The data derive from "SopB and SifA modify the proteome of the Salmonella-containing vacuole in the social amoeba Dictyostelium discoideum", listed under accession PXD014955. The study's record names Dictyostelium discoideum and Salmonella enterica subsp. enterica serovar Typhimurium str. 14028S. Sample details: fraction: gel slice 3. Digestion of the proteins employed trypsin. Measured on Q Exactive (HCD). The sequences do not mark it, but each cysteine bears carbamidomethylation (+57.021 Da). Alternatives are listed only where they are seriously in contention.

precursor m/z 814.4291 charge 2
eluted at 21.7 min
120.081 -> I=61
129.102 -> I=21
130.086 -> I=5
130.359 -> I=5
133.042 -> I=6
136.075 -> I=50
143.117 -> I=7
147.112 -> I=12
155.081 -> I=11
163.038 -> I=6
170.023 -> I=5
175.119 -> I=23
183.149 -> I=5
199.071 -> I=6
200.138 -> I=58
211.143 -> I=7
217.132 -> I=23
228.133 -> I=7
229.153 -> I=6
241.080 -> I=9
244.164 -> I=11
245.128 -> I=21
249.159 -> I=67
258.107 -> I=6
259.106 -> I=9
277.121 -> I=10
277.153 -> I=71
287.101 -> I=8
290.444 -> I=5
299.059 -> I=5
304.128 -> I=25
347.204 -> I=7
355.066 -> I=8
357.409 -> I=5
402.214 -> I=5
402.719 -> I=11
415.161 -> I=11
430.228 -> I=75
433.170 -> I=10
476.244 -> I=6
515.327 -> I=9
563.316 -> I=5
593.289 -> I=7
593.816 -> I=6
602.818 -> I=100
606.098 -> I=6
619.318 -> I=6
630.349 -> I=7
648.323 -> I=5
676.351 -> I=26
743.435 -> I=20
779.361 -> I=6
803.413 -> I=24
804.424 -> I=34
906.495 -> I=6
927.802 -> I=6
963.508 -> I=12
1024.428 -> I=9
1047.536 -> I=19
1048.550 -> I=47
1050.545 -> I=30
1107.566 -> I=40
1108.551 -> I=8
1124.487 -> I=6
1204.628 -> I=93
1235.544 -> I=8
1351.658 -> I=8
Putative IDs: {"YLFPGSGYIDNILR": "99%"}
Modified residues: none
Monoisotopic mass: 1626.8406 Da
Error: +1.9 ppm
Share of listed intensity explained: 59%
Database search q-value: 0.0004
Precursor neutral mass: 1626.844 Da
Order not shown by the fragments: Y1-L2, N11-L13
Peak identities: 120.081 -> imm F; 136.075 -> imm Y; 155.081 -> internal PG; 175.119 -> y1; 200.138 -> internal NI-CO; 217.132 -> internal FP-CO; 228.133 -> internal NI; 245.128 -> internal FP; 249.159 -> a2; 277.153 -> b2; 515.327 -> y4; 593.816 -> y11-H2O++; 602.818 -> y11++; 630.349 -> y5; 676.351 -> y12++; 743.435 -> y6; 906.495 -> y7; 963.508 -> y8; 1050.545 -> y9; 1107.566 -> y10; 1204.628 -> y11